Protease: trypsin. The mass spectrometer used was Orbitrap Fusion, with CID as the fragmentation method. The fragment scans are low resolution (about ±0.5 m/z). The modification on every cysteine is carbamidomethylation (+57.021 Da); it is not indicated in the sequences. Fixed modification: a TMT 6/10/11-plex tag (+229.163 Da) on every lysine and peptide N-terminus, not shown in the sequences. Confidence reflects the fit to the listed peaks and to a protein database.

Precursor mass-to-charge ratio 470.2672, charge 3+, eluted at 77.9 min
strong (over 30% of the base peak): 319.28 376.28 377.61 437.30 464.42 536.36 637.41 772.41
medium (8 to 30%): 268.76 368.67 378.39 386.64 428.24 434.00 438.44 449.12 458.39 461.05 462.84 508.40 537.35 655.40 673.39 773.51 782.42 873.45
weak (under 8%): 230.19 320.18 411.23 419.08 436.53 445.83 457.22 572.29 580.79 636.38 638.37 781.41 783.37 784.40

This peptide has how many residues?
Length: 9 residues.

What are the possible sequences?
1) ADGVTVTCK	0.99

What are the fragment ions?
268.76 y2(2+); 319.28 y3(2+); 368.67 y4(2+); 376.28 y1; 386.64 b6(2+); 428.24 b7-H2O(2+); 437.30 b7(2+); 464.42 p-H2O(3+); 508.40 b8-H2O(2+); 536.36 y2; 537.35 y2+i; 572.29 b4; 637.41 y3; 638.37 y3+i; 655.40 b5-H2O; 673.39 b5; 772.41 b6; 773.51 b6+i; 873.45 b7

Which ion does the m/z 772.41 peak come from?
At m/z 772.41 the ion is b6, which denotes the first 6 residues (ADGVTV), charge 1+.

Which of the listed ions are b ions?
b4, b5, b6 and b7.

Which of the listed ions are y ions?
y1, y2, y3 and y4.